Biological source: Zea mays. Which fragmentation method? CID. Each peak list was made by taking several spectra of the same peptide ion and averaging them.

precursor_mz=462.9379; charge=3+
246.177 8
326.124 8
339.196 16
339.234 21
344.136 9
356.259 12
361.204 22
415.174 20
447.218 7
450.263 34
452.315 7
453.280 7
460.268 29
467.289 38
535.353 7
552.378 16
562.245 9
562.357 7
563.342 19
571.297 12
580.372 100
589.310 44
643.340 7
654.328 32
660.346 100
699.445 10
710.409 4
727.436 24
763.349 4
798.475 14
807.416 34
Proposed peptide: KPLQLFAEVDVK (prob. 0.99)
Bond coverage: 8 of 11
Peak assignments: 246.177 is y2 | 326.124 is int. EVD-H2O | 339.196 is int. PLQ | 339.234 is b3 | 344.136 is int. EVD | 361.204 is y3 | 415.174 is int. AEVD | 447.218 is int. FAEV | 450.263 is b4-NH3 | 460.268 is y4 | 467.289 is b4 | 552.378 is a5 | 562.357 is b5-H2O | 563.342 is b5-NH3 | 580.372 is b5 | 589.310 is y5 | 660.346 is y6 | 699.445 is a6 | 710.409 is b6-NH3 | 727.436 is b6 | 798.475 is b7 | 807.416 is y7